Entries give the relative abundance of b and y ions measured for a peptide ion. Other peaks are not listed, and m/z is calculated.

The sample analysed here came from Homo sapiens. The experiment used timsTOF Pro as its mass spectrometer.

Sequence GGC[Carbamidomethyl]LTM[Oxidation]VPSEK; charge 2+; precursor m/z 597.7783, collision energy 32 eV
275.08	100	b3
276.16	72	y2
559.31	43	y5
735.32	33	b7
920.48	62	y8
1048.44	60	b10

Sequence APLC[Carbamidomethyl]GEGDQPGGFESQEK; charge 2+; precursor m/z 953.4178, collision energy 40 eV
491.25	91	y4
620.29	65	y5
628.28	100	b6
800.32	60	b8
881.40	29	y8
928.38	77	b9
978.45	76	y9
1278.56	27	y12
1415.59	47	b14

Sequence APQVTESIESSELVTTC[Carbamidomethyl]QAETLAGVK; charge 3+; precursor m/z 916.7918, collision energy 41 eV
374.24	46	y4
396.22	48	b4
487.32	98	y5
497.27	100	b5
588.37	86	y6
626.31	48	b6
639.82	75	y12(2+)
713.35	69	b7
717.41	69	y7
788.45	67	y8
826.43	64	b8
916.51	66	y9
955.47	46	b9
1042.51	50	b10
1076.54	43	y10
1258.58	46	b12
1278.64	33	y12

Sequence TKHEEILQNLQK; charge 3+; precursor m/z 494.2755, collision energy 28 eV
230.15	87	b2
367.21	21	b3
496.25	59	b4
502.30	100	y4
625.29	73	b5
630.36	58	y5
738.38	98	b6
743.44	67	y6
851.46	80	b7
856.53	50	y7
1093.56	59	b9

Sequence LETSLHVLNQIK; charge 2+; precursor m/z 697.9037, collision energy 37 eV
243.13	62	b2
260.20	32	y2
544.30	57	b5
615.38	48	y5
681.36	100	b6
714.45	36	y6
780.43	66	b7
851.51	46	y7
893.51	20	b8
964.59	30	y8
1007.55	53	b9
1051.63	33	y9
1135.61	58	b10
1152.67	43	y10

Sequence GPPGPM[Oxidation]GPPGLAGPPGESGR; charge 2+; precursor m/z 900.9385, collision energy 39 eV
505.24	62	y5
553.24	79	b6
602.29	66	y6
610.27	32	b7
707.32	80	b8
756.36	47	y8
827.40	100	y9
974.48	65	b11
1094.56	57	y12
1191.61	36	y13
1248.63	17	y14

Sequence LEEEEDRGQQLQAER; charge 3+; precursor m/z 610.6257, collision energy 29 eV
243.13	6	b2
372.18	11	b3
375.20	12	y3
451.20	3	b7(2+)
479.71	6	b8(2+)
501.22	4	b4
503.26	21	y4
543.29	8	y9(2+)
543.74	8	b9(2+)
600.81	17	y10(2+)
607.77	6	b10(2+)
616.34	21	y5
630.26	3	b5
665.33	30	y11(2+)
728.34	4	b12(2+)
729.85	45	y12(2+)
744.40	17	y6
745.29	3	b6
763.86	6	b13(2+)
794.37	100	y13(2+)
858.89	43	y14(2+)
872.46	4	y7
901.39	3	b7
929.48	7	y8
958.41	3	b8
1086.47	4	b9
1214.53	5	b10
1327.61	3	b11
1329.65	4	y11

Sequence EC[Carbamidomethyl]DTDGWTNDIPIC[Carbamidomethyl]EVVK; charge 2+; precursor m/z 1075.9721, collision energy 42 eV
474.29	100	y4
678.20	57	b6
747.41	41	y6
844.46	76	y7
864.28	73	b7
957.54	61	y8
965.33	29	b8
1072.57	17	y9
1186.61	50	y10
1194.40	29	b10
1287.66	48	y11
1307.48	11	b11

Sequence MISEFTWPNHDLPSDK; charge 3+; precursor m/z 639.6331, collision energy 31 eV
332.16	50	b3
406.20	100	y7(2+)
446.22	41	y4
511.75	97	y9(2+)
559.31	91	y5
604.79	68	y10(2+)
674.34	48	y6
728.85	57	y12(2+)
811.39	39	y7
828.38	6	b14(2+)
836.88	82	y14(2+)
925.44	71	y8
1022.49	61	y9
1208.57	49	y10
1585.73	39	y13